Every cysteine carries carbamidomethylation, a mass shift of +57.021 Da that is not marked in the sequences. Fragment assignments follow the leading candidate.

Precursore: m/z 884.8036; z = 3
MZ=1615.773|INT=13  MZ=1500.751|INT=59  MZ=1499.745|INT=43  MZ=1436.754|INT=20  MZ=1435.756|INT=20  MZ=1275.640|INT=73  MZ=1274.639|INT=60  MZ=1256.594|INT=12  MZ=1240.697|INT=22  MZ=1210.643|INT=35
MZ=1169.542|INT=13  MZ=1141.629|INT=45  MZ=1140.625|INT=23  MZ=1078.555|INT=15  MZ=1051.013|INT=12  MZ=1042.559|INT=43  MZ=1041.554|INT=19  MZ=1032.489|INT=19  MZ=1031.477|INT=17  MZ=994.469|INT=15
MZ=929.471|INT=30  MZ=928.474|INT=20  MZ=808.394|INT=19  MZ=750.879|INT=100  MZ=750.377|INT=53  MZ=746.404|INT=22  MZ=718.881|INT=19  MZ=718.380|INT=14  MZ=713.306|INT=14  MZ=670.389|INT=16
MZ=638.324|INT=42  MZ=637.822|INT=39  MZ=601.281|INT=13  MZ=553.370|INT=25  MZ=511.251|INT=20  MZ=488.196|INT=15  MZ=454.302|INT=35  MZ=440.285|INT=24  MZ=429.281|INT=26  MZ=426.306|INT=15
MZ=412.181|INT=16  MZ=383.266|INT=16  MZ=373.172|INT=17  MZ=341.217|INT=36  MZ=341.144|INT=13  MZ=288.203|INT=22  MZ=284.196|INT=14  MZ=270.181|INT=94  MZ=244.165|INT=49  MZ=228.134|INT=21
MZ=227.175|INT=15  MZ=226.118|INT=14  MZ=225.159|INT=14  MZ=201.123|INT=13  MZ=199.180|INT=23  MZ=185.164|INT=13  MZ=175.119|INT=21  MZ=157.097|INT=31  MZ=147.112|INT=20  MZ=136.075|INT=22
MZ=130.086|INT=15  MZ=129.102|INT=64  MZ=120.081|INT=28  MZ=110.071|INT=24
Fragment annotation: {"129.102": "a2", "130.086": "y1-NH3", "147.112": "y1", "157.097": "b2", "226.118": "internal PGA", "244.165": "y2", "270.181": "b3", "284.196": "internal IAV", "341.144": "internal DPGA", "373.172": "internal DTGV", "383.266": "b4", "426.306": "a5", "429.281": "y4", "454.302": "b5", "553.370": "b6", "637.822": "y12++", "638.324": "y12++ M+1", "718.380": "y15-CH4SO++", "718.881": "y15-CH4SO++ M+1", "746.404": "y7", "750.377": "y15++", "1210.643": "y12-CH4SO", "1274.639": "y12", "1275.640": "y12 M+1", "1435.756": "y15-CH4SO", "1436.754": "y15-CH4SO M+1", "1499.745": "y15", "1500.751": "y15 M+1"}
Matches:
* GVLIAVLDTGVDPGAPGM(ox)QVTTDGKPK (very low)
* GVLIAVLDTGVDPGAP(ox)GMQVTTDGKPK (very low)

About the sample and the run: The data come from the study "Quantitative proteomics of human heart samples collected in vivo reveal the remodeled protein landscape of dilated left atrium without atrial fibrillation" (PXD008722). The sample material stems from Homo sapiens. Recorded for this sample: material: right atrium biopsy; clinical group: mitral valve regurgitation; fraction: 12. enzyme=trypsin. Fragmentation by HCD; spectra measured on Q Exactive.